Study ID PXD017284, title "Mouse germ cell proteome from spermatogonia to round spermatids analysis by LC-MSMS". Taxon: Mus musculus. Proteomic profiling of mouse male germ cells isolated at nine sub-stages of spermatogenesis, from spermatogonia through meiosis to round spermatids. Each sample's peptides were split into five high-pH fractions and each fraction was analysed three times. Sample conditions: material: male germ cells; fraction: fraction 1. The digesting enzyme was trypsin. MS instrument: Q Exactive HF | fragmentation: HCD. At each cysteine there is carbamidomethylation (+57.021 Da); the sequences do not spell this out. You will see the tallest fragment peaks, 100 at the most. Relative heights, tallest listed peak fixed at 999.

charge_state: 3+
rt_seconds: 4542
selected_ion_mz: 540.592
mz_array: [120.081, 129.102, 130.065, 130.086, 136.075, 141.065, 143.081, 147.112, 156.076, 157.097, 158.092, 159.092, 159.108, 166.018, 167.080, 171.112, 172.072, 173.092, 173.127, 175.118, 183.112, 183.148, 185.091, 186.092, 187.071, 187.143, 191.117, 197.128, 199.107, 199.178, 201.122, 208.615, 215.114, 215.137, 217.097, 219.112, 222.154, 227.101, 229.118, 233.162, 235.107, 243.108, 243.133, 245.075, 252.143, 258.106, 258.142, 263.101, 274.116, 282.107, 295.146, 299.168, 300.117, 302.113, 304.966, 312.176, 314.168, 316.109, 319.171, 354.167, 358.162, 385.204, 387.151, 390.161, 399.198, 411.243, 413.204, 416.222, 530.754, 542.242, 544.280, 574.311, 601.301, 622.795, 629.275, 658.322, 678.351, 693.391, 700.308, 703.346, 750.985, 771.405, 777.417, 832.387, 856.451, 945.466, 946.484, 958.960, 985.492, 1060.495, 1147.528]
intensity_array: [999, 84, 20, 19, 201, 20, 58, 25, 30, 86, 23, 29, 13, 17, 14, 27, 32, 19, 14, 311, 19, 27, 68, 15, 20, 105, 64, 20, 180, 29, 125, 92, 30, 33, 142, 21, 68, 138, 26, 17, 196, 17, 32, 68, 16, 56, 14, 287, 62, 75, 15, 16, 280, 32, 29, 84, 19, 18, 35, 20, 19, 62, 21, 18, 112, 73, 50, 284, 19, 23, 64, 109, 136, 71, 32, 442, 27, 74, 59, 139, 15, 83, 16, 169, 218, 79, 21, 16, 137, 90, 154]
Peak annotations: 175.118 -> y1, 312.176 -> y2, 411.243 -> y3, 574.311 -> y4, 703.346 -> y5, 832.387 -> y6, 945.466 -> y7, 1060.495 -> y8, 530.754 -> y8++, 1147.528 -> y9, 622.795 -> y10++, 263.101 -> b2, 158.092 -> y1-NH3, 295.146 -> y2-NH3, 235.107 -> a2, 157.097 -> int(PS-CO), 167.080 -> int(PS-H2O), 185.091 -> int(PS), 201.122 -> int(DL-CO), 215.137 -> int(IE-CO), 229.118 -> int(DL), 243.133 -> int(IE), 282.107 -> int(PSD-H2O), 300.117 -> int(PSD), 542.242 -> int(PSDIE), 120.081 -> imm(F), 136.075 -> imm(Y)
Putative IDs:
#1 FDLPSDIEEYVHR | almost certain
Modified residues: none; Chemical formula: C73H106N18O24; Monoisotopic mass: 1618.7627 Da; Observed mass: 1618.754 Da; Order not fixed by the main ion series: F1-D2